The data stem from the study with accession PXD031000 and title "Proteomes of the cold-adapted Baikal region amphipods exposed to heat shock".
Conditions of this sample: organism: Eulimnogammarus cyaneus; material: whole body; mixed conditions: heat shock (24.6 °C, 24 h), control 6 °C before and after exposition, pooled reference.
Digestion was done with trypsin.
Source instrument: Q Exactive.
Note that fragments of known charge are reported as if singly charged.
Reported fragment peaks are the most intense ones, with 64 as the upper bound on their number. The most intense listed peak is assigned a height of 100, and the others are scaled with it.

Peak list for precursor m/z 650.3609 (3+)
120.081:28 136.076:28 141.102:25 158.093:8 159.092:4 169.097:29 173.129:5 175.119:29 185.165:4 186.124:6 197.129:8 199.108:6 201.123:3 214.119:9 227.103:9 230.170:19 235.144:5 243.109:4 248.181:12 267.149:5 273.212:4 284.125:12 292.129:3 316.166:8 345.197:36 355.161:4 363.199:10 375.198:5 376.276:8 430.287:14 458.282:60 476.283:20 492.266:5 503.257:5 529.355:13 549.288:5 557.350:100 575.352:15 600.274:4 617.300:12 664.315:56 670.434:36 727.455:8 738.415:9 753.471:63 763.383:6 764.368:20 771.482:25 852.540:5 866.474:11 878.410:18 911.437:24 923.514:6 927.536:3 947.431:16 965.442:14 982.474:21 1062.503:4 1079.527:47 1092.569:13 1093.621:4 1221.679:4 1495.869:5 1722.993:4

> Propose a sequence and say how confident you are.
[TMT6plex]-DLVITVPAFFNQAER
Certainty: 99%

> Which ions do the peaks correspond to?
b(3) at 557.350; b(5)-H2O at 753.471; b(2) at 458.282; y(9) at 1079.527; b(4) at 670.434; b(1) at 345.197; y(1) at 175.119; PA internal at 169.097; imm(F) at 120.081; b(5) at 771.482; PA-CO internal at 141.102; y(7) at 911.437; y(8) at 982.474; y(6) at 764.368; intact tag at 230.170; a(2) at 430.287; y(8)-NH3 at 965.442; a(3) at 529.355; y(5) at 617.300; VP internal at 197.129; y(1)-NH3 at 158.093; PAF internal at 316.166; b(6)-H2O at 852.540; y(3) at 375.198; TV-CO internal at 173.129; y(4) at 503.257; NQ internal at 243.109; y(5)-NH3 at 600.274; y(9)-NH3 at 1062.503; TV internal at 201.123

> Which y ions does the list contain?
y1, y3, y4, y5, y6, y7, y8 and y9.

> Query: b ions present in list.
b1, b2, b3, b4 and b5.

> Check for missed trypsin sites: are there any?
Zero missed sites.

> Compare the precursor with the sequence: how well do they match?
We calculate m/z 650.3613, so the error is -0.6 ppm.